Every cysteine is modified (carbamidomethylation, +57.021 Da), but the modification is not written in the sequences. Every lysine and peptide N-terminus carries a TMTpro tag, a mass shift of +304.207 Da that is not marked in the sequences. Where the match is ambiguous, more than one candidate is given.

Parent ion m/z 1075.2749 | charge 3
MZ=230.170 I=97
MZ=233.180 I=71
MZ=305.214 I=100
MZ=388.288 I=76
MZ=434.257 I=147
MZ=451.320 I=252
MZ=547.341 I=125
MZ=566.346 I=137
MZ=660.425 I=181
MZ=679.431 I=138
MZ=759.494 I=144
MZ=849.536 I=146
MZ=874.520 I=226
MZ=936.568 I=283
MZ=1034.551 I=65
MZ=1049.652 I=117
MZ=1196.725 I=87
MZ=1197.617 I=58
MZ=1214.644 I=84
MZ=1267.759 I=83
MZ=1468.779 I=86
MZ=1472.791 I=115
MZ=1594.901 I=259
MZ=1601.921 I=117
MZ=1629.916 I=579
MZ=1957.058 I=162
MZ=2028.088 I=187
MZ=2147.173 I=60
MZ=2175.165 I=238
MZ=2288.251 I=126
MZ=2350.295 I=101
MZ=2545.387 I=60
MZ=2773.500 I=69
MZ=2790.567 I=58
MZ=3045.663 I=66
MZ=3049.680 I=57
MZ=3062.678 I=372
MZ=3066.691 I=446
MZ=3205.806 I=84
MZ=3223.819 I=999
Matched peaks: {"451.320": "y1 +K", "566.346": "y2 +D", "679.431": "y3 +L", "849.536": "y5 +GL", "936.568": "y6 +S", "1049.652": "y7 +I", "1196.725": "y8 +F", "1267.759": "y9 +A", "1594.901": "y12 +PTE", "2350.295": "y15 +CYK", "2790.567": "y19", "434.257": "b1 +E", "547.341": "b2 +L", "660.425": "b3 +L", "759.494": "b4 +V", "874.520": "b5 +D", "1034.551": "b6 +C", "1197.617": "b7 +Y", "1629.916": "b8 +K", "1957.058": "b11 +PTE", "2028.088": "b12 +A", "2175.165": "b13 +F", "2288.251": "b14 +I", "2545.387": "b17 +SGL", "2773.500": "b19 +LD", "1601.921": "a8", "2147.173": "a13", "3223.819": "prec", "305.214": "intact tag"}
Suggested sequence: ELLVDCYKPTEAFISGLLDK
Reliability: 0.99
Modified residues: only the fixed ones
Chemical formula: C129[13C]21H242N26[15N]6O42S
Theoretical neutral mass: 3222.8032 Da
Error: -0.1 ppm
Cleavages seen: 16 of 19
Precursor neutral mass: 3222.803 Da
Order not fixed by the main ion series: P9-E11, G16-L17

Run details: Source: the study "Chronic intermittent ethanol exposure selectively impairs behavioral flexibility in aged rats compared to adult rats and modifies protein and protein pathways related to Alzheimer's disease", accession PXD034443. Derived from Rattus norvegicus. Sample details: material: hippocampus; time: aged (70 weeks old at start); tmt mix: ethanol gavage and water gavage rats; fraction: 10. Digestion protease: trypsin. The instrument used was Q Exactive HF.